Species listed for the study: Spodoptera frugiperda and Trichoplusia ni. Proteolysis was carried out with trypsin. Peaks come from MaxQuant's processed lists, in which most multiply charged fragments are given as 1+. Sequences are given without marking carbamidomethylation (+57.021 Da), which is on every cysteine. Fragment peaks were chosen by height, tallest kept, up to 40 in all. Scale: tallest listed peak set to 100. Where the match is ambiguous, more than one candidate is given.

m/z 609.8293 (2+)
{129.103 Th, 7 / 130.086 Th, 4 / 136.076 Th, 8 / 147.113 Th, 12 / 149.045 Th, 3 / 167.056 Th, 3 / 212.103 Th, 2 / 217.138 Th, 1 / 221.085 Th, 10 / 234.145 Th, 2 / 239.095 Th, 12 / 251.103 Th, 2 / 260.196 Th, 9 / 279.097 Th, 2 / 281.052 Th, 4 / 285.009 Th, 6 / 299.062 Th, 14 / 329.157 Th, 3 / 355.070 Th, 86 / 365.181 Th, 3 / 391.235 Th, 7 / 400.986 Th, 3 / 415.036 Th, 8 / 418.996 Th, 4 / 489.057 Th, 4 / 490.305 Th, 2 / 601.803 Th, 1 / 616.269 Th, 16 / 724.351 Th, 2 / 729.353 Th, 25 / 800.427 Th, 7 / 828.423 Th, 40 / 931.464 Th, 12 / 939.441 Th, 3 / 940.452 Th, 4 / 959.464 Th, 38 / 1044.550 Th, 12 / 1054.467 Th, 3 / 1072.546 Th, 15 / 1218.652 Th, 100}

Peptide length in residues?
Peptide length = 11 residues.

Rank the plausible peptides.
RGDGTEIVMLK
ID confidence: 99%

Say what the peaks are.
mz,ion
147.113,y1
260.196,y2
391.235,y3
490.305,y4
329.157,b3
616.269,b6
729.353,b7
365.181,b7²⁺
828.423,b8
959.464,b9
1072.546,b10
129.103,y1-H2O
130.086,y1-NH3
1044.550,y10-H2O
800.427,a8
931.464,a9
1218.652,precursor

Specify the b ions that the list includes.
b3, b6, b7, b8, b9 and b10.

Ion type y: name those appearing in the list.
y1, y2, y3 and y4.

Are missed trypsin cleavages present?
Missed cleavage count: 1; located after R1.